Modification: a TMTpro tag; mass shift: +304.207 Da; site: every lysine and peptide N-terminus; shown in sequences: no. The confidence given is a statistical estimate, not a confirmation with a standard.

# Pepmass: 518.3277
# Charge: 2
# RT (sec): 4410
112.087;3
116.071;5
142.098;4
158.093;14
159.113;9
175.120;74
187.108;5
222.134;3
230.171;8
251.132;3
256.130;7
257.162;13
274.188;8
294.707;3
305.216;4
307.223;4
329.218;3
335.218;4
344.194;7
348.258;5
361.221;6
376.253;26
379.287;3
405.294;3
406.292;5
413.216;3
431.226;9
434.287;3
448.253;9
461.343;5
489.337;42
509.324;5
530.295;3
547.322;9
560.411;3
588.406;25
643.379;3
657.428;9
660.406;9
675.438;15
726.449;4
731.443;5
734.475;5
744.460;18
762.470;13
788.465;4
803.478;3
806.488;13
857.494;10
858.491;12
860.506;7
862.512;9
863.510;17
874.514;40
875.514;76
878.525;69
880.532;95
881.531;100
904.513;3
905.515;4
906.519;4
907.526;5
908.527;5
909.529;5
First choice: ALVSSVR (0.99)
Modified residues: only the fixed ones; Chemical formula: C39[13C]7H83N11[15N]2O13; Intensity explained: 38%; Bonds covered: 6 of 6; Protein: Albumin (Alb, P07724); Position in protein: 213-219; Species: Mus musculus
Marked peaks: [(112.087, "imm(R-NH3)"), (158.093, "y1-NH3"), (175.120, "y1"), (257.162, "y2-NH3"), (274.188, "y2"), (305.216, "whole tag"), (344.194, "y3-NH3"), (348.258, "a1"), (361.221, "y3"), (376.253, "b1"), (431.226, "y4-NH3"), (448.253, "y4"), (461.343, "a2"), (489.337, "b2"), (509.324, "parent-H2O^2"), (530.295, "y5-NH3"), (547.322, "y5"), (560.411, "a3"), (588.406, "b3"), (643.379, "y6-NH3"), (657.428, "b4-H2O"), (660.406, "y6"), (675.438, "b4"), (734.475, "a5"), (744.460, "b5-H2O"), (762.470, "b5")]

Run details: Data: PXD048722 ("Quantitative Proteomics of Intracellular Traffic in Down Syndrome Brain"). The sample analysed here came from Mus musculus. Cortex synaptic (Triton-insoluble) fraction; urea/thiourea extraction, barocycler trypsin digestion, TMTpro 16plex labelling, high-pH reversed-phase fractionation with concatenation; nanoLC C18 on Orbitrap Eclipse with FAIMS (CV -45/-60/-75), HCD MS2. Recorded for this sample: strain: Ts65Dn x B6C3F1 offspring; material: cerebral cortex synaptic fraction; extract: Triton-insoluble synaptic fraction. Enzyme: trypsin.